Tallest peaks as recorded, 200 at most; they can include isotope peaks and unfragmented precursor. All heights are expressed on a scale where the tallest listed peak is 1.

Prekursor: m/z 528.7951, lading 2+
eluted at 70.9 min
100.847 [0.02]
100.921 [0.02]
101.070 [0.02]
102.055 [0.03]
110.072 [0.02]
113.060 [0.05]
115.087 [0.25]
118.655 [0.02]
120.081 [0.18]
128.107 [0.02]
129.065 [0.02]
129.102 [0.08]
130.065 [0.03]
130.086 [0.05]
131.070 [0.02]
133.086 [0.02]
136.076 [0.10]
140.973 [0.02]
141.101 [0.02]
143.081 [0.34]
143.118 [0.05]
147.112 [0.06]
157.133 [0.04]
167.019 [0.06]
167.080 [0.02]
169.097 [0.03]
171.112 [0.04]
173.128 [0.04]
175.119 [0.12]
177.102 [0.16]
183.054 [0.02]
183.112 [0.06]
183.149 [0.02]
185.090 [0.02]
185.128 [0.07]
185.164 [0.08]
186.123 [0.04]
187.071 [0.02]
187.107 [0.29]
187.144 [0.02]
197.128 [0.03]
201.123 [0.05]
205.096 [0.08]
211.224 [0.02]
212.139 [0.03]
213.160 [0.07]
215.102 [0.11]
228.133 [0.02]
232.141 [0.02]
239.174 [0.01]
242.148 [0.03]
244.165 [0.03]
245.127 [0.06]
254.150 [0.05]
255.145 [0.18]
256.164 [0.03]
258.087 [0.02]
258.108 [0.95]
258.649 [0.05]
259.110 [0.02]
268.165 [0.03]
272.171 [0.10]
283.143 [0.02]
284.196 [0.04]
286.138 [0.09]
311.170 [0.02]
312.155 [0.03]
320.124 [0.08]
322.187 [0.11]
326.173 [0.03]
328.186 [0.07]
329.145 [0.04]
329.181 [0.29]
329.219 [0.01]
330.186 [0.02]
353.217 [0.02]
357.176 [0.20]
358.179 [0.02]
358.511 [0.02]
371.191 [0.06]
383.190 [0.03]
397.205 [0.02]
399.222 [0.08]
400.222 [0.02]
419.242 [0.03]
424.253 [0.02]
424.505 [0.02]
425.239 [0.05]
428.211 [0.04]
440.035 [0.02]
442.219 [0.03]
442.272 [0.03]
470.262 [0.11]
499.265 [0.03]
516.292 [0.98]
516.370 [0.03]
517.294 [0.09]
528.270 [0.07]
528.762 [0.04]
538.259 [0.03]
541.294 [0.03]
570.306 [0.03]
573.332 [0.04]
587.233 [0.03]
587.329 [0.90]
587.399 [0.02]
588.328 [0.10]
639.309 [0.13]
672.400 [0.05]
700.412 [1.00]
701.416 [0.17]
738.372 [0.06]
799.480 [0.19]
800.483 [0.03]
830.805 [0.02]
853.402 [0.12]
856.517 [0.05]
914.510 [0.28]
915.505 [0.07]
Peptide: AADVLAPFPR (confidence 99%)
Mods: none
Molecular formula: C49H77N13O13
Monoisotopic mass: 1055.5764 Da
Precursor error: -0.7 ppm
Matched intensity: 71%
Fragment annotation: 175.119 = y(1) | 272.171 = y(2) | 419.242 = y(3) | 516.292 = y(4) | 587.329 = y(5) | 700.412 = y(6) | 799.480 = y(7) | 914.510 = y(8) | 143.081 = b(2) | 258.108 = b(3) | 357.176 = b(4) | 470.262 = b(5) | 541.294 = b(6) | 255.145 = y(2)-NH3 | 499.265 = y(4)-NH3 | 570.306 = y(5)-NH3 | 115.087 = a(2) | 329.181 = a(4) | 141.101 = internal AP-CO | 157.133 = internal LA-CO | 169.097 = internal AP | 185.128 = internal LA | 185.164 = internal VL-CO | 187.071 = internal AD | 187.107 = internal DV-CO | 213.160 = internal VL | 215.102 = internal DV | 245.127 = internal PF | 284.196 = internal VLA | 286.138 = internal ADV | 328.186 = internal DVL | 399.222 = internal ADVL | 120.081 = F immonium | 259.110 = b(3)+i | 330.186 = a(4)+i | 358.179 = b(4)+i | 400.222 = internal ADVL+i | 517.294 = y(4)+i | 588.328 = y(5)+i | 701.416 = y(6)+i | 800.483 = y(7)+i
Another precursor seems to contribute: GFDVTTDFR, charge 2, m/z 529.25; its peaks: 205.096 = b(2) | 320.124 = b(3) | 322.187 = y(2) | 538.259 = y(4) | 639.309 = y(5) | 738.372 = y(6) | 853.402 = y(7)

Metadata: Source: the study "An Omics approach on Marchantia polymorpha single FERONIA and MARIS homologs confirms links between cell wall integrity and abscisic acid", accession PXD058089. Species of origin: Marchantia polymorpha. The digest was prepared with trypsin. Setup: Q Exactive Plus, HCD.